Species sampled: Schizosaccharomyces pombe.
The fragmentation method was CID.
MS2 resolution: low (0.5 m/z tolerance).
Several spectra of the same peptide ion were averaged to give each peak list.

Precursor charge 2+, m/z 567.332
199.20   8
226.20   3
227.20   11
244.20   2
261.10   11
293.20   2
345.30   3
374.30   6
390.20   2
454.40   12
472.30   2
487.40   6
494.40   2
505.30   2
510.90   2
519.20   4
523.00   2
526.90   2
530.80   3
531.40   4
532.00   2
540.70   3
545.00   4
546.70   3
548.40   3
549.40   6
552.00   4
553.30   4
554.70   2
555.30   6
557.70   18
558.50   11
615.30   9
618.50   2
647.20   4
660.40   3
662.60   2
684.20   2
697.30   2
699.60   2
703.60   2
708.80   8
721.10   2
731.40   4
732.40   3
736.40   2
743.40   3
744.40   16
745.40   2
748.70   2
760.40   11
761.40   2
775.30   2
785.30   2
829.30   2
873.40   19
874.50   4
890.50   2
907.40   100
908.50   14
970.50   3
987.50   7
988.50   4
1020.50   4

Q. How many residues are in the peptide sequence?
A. 9 residues.

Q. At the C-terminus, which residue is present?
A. K (lysine).

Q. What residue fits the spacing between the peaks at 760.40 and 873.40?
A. The difference is 113.00, which corresponds to leucine or isoleucine (L/I), residue mass 113.08.

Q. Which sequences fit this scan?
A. ILYEQILNK 0.99

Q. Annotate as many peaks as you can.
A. 199.20 -> a2 | 227.20 -> b2 | 261.10 -> y2 | 374.30 -> y3 | 390.20 -> b3 | 454.40 -> y7^2 | 487.40 -> y4 | 510.90 -> y8^2 | 519.20 -> b4 | 615.30 -> y5 | 647.20 -> b5 | 743.40 -> b6-17 | 744.40 -> y6 | 745.40 -> y6 M+1 | 760.40 -> b6 | 761.40 -> b6 M+1 | 873.40 -> b7 | 874.50 -> b7 M+1 | 890.50 -> y7-17 | 907.40 -> y7 | 908.50 -> y7 M+1 | 970.50 -> b8-17 | 987.50 -> b8 | 988.50 -> b8 M+1 | 1020.50 -> y8

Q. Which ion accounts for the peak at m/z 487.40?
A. The ion at m/z 487.40 is y4, corresponding to the last 4 residues (ILNK), charge 1+.

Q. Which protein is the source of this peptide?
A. Meiotically up-regulated gene 64 protein (mug64, Q10253), residues 248 to 256.

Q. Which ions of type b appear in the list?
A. b2, b3, b4, b5, b6, b7 and b8.

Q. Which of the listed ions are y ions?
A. y2, y3, y4, y5, y6, y7 and y8.